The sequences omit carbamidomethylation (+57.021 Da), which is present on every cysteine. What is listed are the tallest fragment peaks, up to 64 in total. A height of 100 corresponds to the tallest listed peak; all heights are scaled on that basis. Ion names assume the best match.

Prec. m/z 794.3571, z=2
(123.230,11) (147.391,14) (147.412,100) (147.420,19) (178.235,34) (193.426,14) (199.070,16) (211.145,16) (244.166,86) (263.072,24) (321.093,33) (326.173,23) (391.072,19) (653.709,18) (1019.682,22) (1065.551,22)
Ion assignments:
y2: 244.17
b2: 321.09
y9: 1065.55
Proposed sequence: (ac)-MM(ox)DSDAFFVELPK, likely, 65% / (ac)-M(ox)MDSDAFFVELPK, unlikely, 25%
Same sequence; the site is what is uncertain.
Organism: Trichoplusia ni
Neutral mass: 1586.700 Da

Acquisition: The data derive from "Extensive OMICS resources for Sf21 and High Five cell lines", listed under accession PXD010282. The study covers Spodoptera frugiperda and Trichoplusia ni. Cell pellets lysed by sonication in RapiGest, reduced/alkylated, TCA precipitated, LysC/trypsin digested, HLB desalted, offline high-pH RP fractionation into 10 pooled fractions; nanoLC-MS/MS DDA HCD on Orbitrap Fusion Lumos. Experimental condition: strain: High Five; material: cells; extract: tryptic peptides, high pH reversed-phase prefractionated; method: MaxQuant Andromeda peak list, HCD FTMS. The protease used was trypsin. The peak lists were processed by MaxQuant, which moves fragments of known charge to their 1+ m/z.